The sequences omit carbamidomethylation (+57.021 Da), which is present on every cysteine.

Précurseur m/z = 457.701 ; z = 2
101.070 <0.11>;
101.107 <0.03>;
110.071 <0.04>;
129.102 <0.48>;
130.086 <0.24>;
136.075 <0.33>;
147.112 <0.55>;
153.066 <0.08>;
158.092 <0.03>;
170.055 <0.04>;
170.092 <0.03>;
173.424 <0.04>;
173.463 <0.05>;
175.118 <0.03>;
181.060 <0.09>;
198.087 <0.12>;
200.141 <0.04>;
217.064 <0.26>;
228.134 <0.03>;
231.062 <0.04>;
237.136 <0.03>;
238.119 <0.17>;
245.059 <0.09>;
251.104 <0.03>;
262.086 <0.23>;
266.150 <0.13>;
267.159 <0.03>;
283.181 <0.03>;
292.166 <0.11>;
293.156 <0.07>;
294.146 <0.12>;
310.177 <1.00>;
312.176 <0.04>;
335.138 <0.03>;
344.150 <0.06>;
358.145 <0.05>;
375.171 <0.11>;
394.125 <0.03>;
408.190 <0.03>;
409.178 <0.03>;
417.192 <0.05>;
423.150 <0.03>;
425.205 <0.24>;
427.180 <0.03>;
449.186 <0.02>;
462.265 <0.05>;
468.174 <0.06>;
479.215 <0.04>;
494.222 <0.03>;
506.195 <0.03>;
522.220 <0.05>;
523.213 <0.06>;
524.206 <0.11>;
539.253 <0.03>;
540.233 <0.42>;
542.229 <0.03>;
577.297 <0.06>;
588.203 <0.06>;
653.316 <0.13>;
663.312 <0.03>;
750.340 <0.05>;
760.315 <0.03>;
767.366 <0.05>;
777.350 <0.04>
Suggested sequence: M(ox)NLN(deam)DYK
Confidence in the match: near certain
Modifications: oxidation on M1 and deamidation on N4
Chemical formula: C38H59N9O15S
Monoisotopic mass: 913.3851 Da
Intensity explained: 66%
Backbone bonds with an ion: 6 of 6
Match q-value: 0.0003
Protein: Electron transfer flavoprotein FAD-binding domain protein (etfA, D5RDU7)
Species: Fusobacterium nucleatum
Fragment ions:
101.107 immonium K
129.102 y1-H2O
130.086 y1-NH3
136.075 immonium Y
147.112 y1
198.087 b2-CH4SO
200.141 int. NL-CO
228.134 int. NL
231.062 int. N(deam)D
245.059 b2-NH3
262.086 b2
292.166 y2-H2O
310.177 y2
358.145 b3-NH3
375.171 b3
394.125 int. N(deam)DY
425.205 y3
449.186 precursor-NH3²⁺
522.220 y4-H2O
540.233 y4
588.203 b5-NH3
653.316 y5
750.340 y6-NH3
767.366 y6

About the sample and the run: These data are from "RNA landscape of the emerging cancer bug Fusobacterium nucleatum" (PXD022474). In terms of species, the sample is from Fusobacterium nucleatum subsp. nucleatum ATCC 23726. Experimental condition: strain: ATCC 23726. Cleavage enzyme: trypsin. Measured on Orbitrap Fusion (HCD).